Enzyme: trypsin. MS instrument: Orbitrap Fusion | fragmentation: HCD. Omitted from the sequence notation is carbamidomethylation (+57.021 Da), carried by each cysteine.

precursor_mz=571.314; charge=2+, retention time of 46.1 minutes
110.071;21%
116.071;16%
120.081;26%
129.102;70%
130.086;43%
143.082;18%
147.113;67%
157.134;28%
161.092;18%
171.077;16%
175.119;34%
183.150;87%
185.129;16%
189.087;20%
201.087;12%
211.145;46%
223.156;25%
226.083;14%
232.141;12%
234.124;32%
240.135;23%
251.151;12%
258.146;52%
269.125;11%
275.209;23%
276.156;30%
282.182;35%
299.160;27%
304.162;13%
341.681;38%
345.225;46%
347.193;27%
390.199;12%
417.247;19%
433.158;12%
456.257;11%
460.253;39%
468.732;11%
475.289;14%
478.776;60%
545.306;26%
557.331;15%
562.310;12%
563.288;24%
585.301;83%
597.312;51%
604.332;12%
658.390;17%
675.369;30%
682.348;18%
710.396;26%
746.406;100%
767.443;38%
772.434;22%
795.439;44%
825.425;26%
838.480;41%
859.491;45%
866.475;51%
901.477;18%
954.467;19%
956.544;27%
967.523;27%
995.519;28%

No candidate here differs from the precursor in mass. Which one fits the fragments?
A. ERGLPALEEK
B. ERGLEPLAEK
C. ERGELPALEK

Candidate B, ERGLEPLAEK. Ion types: b and y; matched: 5 for A, 11 for B and 8 for C.

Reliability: 0.99
Labelled peaks: 147.113 y1 | 276.156 y2 | 347.193 y3 | 557.331 y5 | 456.257 b4 | 585.301 b5 | 682.348 b6 | 341.681 b6++ | 795.439 b7 | 866.475 b8 | 995.519 b9 | 129.102 y1-H2O | 130.086 y1-NH3 | 258.146 y2-H2O | 269.125 b2-NH3 | 767.443 a7 | 838.480 a8 | 967.523 a9 | 562.310 precursor-H2O++ | 282.182 internal PLA
Probably co-isolated: STEDLHDLGR (2+), giving 175.119 y1 | 189.087 b2 | 232.141 y2 | 345.225 y3 | 433.158 b4 | 460.253 y4 | 597.312 y5 | 710.396 y6 | 825.425 y7 | 954.467 y8